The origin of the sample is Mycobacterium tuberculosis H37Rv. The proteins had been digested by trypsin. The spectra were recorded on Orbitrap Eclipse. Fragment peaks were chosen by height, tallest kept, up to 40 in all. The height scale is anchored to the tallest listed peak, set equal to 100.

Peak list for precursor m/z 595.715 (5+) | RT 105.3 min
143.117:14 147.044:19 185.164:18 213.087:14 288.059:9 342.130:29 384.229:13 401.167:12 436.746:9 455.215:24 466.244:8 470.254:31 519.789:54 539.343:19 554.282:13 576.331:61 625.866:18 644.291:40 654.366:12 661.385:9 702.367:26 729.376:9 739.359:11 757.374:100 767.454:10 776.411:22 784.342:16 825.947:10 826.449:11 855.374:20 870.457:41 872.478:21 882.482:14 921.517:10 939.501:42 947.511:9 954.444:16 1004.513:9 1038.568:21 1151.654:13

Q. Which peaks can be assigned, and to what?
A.
757.374	b7
576.331	y10++
519.789	y9++
939.501	y8
870.457	b8
644.291	b6
470.254	y8++
342.130	internal-PDE
702.367	y19+++
455.215	internal-IPDE
776.411	y14++
1038.568	y9
539.343	y4
625.866	y11++
882.482	y7
213.087	internal-PD
1151.654	y10
384.229	y6++
554.282	internal-PDELV
654.366	y5
401.167	internal-EAAE
826.449	y15++ iso1
739.359	b7-H2O
767.454	y6
825.947	y15++
1004.513	y18++
729.376	a7
661.385	y12++

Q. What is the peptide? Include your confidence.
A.
  KDEAAEIIPDELVDDAVIVGDIDHVRK [99%]

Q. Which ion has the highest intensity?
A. The m/z 757.374 peak is b7, meaning the first 7 residues (KDEAAEI), charge 1+.

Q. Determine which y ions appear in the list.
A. y4, y5, y6, y7, y8, y9, y10, y11, y12, y14, y15, y18 and y19.

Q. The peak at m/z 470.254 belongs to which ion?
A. m/z 470.254: y8++, the last 8 residues (GDIDHVRK), charge 2+.